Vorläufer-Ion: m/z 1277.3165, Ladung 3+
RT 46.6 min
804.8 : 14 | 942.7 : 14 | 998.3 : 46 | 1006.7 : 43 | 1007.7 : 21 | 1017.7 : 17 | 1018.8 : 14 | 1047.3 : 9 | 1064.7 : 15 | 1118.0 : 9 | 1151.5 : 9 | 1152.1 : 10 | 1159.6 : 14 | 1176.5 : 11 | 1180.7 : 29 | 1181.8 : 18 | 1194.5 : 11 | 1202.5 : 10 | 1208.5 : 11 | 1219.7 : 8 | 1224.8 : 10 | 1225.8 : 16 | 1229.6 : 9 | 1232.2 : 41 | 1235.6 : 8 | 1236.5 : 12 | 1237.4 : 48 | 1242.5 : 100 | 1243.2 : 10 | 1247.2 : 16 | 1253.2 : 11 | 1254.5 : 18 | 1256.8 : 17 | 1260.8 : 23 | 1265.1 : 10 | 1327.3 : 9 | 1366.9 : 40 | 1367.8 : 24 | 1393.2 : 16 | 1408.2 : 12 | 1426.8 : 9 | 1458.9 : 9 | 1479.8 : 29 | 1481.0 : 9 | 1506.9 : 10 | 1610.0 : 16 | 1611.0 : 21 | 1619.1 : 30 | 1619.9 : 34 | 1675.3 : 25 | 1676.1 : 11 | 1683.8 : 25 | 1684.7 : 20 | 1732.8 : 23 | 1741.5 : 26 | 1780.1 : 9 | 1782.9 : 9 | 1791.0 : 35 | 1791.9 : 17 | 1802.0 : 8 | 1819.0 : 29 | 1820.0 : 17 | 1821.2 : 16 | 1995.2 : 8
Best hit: no reliable match

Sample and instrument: The sample was obtained from Staphylococcus aureus. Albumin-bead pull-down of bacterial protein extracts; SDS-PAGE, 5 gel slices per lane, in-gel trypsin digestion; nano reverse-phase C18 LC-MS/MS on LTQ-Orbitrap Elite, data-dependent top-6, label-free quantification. Experimental condition: genotype: srtA deletion; treatment: albumin bait; extract: albumin pull-down. The digest was prepared with trypsin. Which instrument and fragmentation? LTQ Orbitrap Elite and CID. MS2 resolution: low (0.5 m/z tolerance).